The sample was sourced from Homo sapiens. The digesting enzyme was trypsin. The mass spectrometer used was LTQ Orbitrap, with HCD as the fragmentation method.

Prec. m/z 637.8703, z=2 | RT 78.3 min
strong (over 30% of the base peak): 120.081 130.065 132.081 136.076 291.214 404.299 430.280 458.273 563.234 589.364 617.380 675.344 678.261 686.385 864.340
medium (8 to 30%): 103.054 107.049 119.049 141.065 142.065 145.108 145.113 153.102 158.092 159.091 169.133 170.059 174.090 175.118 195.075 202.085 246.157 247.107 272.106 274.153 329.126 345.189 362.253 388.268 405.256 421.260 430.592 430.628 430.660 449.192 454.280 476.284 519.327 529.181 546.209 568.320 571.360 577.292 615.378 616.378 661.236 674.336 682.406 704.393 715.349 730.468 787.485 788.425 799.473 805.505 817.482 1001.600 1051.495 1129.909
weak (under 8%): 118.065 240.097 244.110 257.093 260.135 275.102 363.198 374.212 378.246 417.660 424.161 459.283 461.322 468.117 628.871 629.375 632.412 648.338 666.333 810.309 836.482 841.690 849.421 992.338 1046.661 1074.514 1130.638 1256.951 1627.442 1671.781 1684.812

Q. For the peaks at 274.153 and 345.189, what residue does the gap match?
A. Gap: 71.036 | Match: alanine (A) | Residue mass: 71.037

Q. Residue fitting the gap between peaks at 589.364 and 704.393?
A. The spacing of 115.029 matches aspartate (D), whose residue mass is 115.027.

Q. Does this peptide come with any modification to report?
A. Yes, namely an iTRAQ 4-plex tag on the N-terminus.

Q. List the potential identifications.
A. [+144.1021]-EAILDIITSR (0.90)

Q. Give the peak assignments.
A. 145.108 (whole tag); 158.092 (y1-NH3); 175.118 (y1); 246.157 (a1); 274.153 (b1); 345.189 (b2); 363.198 (y3); 430.280 (a3); 458.273 (b3); 476.284 (y4); 571.360 (b4); 589.364 (y5); 628.871 (precursor-H2O++); 629.375 (precursor-H2O++ iso1); 686.385 (b5); 704.393 (y6); 799.473 (b6); 817.482 (y7); 1001.600 (y9)

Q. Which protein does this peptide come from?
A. Annexin A6 (ANXA6, P08133), residues 41 to 50.

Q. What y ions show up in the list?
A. y1, y3, y4, y5, y6, y7 and y9.

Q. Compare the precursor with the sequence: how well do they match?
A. Error -8.1 ppm vs. calculated m/z 637.8755.